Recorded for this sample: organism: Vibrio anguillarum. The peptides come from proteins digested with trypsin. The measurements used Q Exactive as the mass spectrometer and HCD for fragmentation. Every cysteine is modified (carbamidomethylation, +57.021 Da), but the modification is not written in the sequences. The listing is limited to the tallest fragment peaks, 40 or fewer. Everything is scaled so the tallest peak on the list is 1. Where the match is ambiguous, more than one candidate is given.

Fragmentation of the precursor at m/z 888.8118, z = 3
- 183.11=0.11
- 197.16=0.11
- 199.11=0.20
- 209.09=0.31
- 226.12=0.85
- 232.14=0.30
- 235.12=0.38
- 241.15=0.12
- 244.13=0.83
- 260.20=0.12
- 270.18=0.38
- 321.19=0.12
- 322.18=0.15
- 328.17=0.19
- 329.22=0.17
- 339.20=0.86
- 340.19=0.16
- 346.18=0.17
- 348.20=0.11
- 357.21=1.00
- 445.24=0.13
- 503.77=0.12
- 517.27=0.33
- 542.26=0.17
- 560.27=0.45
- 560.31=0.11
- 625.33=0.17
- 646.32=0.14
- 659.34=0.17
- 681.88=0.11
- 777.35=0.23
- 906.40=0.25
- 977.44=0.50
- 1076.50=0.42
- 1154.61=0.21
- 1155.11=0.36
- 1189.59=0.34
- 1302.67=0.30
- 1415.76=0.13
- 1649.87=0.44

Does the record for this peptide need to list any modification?
Nope.

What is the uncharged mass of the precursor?
2663.414 Da, found by subtracting 1.00728 from the m/z and multiplying the difference by 3.

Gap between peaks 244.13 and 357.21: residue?
A difference of 113.08 is observed; it matches leucine or isoleucine (L/I), residue mass 113.08.

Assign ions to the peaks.
232.14 = y2, 517.27 = y5, 646.32 = y6, 777.35 = y7, 906.40 = y8, 977.44 = y9, 1076.50 = y10, 1189.59 = y11, 1302.67 = y12, 1415.76 = y13, 1649.87 = y15, 1154.61 = y21^2, 244.13 = b2, 357.21 = b3, 625.33 = b11^2, 681.88 = b12^2, 226.12 = b2-H2O, 339.20 = b3-H2O, 340.19 = b3-NH3, 329.22 = a3, 199.11 = int(PT), 235.12 = int(PH), 328.17 = int(PTF-H2O), 346.18 = int(PTF), 348.20 = int(PHL), 445.24 = int(PTFV), 560.27 = int(PTFVD), 659.34 = int(PTFVDV), 1155.11 = y21^2+i

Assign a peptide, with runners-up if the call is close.
#1 DKLPTFVDVPHLLLVAEMEGVEGR: 0.99

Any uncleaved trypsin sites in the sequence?
The missed-cleavage count is 1, with no cut after K2.

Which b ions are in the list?
b2, b3, b11 and b12.